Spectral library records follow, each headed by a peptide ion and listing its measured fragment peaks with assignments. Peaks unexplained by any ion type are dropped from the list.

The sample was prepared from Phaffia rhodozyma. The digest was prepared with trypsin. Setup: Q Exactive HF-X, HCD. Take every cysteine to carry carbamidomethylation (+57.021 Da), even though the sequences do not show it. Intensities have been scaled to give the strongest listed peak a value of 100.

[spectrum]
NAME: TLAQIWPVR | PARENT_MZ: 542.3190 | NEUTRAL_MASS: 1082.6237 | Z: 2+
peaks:
• 157.13 ... 1 "internal LA-CO"
• 159.09 ... 4 "W immonium"
• 175.12 ... 16 "y1"
• 185.13 ... 2 "internal LA"
• 187.14 ... 100 "a2"
• 197.13 ... 3 "b2-H2O"
• 200.10 ... 19 "internal AQ"
• 214.15 ... 2 "internal QI-CO"
• 215.14 ... 48 "b2"
• 242.15 ... 4 "internal QI"
• 268.17 ... 4 "b3-H2O"
• 286.18 ... 10 "b3"
• 300.17 ... 2 "internal IW"
• 313.19 ... 8 "internal LAQ"
• 354.21 ... 8 "y3-NH3"
• 371.24 ... 27 "y3"
• 383.21 ... 1 "internal WPV"
• 396.22 ... 2 "b4-H2O"
• 414.23 ... 6 "b4"
• 499.27 ... 1 "internal AQIW"
• 509.31 ... 1 "b5-H2O"
• 527.32 ... 2 "b5"
• 540.29 ... 3 "y4-NH3"
• 557.32 ... 47 "y4"
• 670.40 ... 39 "y5"
• 781.44 ... 6 "y6-NH3"
• 798.46 ... 23 "y6"
• 852.47 ... 4 "y7-NH3"
• 869.50 ... 70 "y7"
Confidence: confident, 99%

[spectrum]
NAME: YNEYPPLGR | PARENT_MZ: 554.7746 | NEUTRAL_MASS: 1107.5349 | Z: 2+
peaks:
• 112.09 ... 30 "R-NH3 immonium"
• 136.08 ... 83 "Y immonium"
• 157.11 ... 4 "y1-H2O"
• 158.09 ... 7 "y1-NH3"
• 175.12 ... 34 "y1"
• 250.12 ... 5 "a2"
• 261.09 ... 11 "b2-NH3"
• 270.17 ... 12 "y5^2"
• 278.11 ... 38 "b2"
• 389.15 ... 5 "b3-H2O"
• 390.13 ... 11 "b3-NH3"
• 407.16 ... 30 "b3"
• 442.28 ... 13 "y4"
• 522.30 ... 4 "y5-NH3"
• 539.33 ... 100 "y5"
• 702.39 ... 27 "y6"
• 813.42 ... 4 "y7-H2O"
• 831.43 ... 18 "y7"
• 945.48 ... 5 "y8"
Confidence: confident, 99%

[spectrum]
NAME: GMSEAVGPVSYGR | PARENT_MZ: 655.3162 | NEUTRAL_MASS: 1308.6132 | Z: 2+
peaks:
• 136.08 ... 24 "Y immonium"
• 161.07 ... 9 "a2"
• 175.12 ... 34 "y1"
• 189.07 ... 9 "b2"
• 215.11 ... 10 "y2-NH3"
• 232.14 ... 5 "y2"
• 258.09 ... 5 "b3-H2O"
• 276.10 ... 8 "b3"
• 288.12 ... 17 "internal SEA"
• 387.13 ... 8 "b4-H2O"
• 458.17 ... 6 "b5-H2O"
• 482.24 ... 8 "y4"
• 678.36 ... 27 "y6"
• 735.38 ... 100 "y7"
• 834.45 ... 39 "y8"
• 905.49 ... 22 "y9"
• 1034.53 ... 5 "y10"
• 1121.56 ... 9 "y11"
Confidence: confident, 99%

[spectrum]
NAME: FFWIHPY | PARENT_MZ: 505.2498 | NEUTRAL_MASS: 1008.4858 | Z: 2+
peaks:
• 110.07 ... 14 "H immonium"
• 120.08 ... 100 "F immonium"
• 159.09 ... 11 "W immonium"
• 223.15 ... 2 "internal IH-CO"
• 235.12 ... 5 "internal HP"
• 251.15 ... 8 "internal IH"
• 267.15 ... 41 "a2"
• 279.13 ... 22 "y2"
• 295.14 ... 5 "b2"
• 306.16 ... 2 "internal FW-CO"
• 334.15 ... 3 "internal FW"
• 398.18 ... 11 "y3-H2O"
• 416.19 ... 13 "y3"
• 437.23 ... 41 "internal WIH"
• 481.22 ... 1 "b3"
• 529.28 ... 3 "y4"
• 584.30 ... 5 "internal FWIH"
• 715.36 ... 13 "y5"
• 862.42 ... 4 "y6"
Confidence: confident, 98%